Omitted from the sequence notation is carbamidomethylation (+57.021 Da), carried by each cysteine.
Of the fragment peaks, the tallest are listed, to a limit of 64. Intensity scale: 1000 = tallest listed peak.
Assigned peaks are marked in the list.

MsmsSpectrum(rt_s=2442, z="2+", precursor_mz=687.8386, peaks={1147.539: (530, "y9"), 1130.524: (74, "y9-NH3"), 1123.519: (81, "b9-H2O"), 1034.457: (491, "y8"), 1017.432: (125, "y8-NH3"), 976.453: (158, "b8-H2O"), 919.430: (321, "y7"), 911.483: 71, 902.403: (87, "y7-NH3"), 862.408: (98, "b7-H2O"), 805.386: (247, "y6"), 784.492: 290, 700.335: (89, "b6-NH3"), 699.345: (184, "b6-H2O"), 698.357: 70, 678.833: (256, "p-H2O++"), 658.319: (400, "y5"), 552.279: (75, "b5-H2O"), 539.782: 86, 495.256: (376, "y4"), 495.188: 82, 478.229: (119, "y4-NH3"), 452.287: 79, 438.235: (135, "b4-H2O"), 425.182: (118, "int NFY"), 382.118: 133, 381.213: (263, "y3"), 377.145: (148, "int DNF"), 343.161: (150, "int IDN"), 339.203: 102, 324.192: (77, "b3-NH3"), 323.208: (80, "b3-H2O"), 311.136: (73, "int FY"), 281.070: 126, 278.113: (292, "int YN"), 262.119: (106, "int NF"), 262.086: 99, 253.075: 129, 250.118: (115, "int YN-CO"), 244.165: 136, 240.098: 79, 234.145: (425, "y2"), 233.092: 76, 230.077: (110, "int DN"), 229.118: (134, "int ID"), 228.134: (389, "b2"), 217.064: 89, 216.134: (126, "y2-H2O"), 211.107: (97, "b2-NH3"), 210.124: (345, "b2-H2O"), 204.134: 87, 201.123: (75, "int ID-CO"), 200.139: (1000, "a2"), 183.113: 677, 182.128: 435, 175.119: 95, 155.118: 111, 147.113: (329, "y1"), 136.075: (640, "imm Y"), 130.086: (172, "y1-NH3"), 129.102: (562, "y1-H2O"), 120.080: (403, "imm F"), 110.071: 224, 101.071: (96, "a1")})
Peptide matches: {"QVIDNFYNFSK": "99%"}
Elemental formula: C64H91N15O19 | Precursor mass error: +0.8 ppm | Explained intensity: 76% | Measured neutral mass: 1373.663 Da | Order not shown by the fragments: Q1-V2

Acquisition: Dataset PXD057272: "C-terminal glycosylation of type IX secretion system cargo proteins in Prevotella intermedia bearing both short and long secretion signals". The sample was taken from Prevotella intermedia ATCC 25611 = DSM 20706. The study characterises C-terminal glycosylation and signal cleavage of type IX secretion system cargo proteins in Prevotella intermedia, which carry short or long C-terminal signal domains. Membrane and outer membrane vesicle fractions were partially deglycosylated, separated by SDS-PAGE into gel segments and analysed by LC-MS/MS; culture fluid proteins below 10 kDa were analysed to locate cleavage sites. Sample details: strain: ATCC 25611; medium: brain-heart infusion and tryptic soy broth with hemin, vitamin K and cysteine; time: 24 h growth. Proteolysis: trypsin. The mass spectrometer was Orbitrap Fusion Lumos.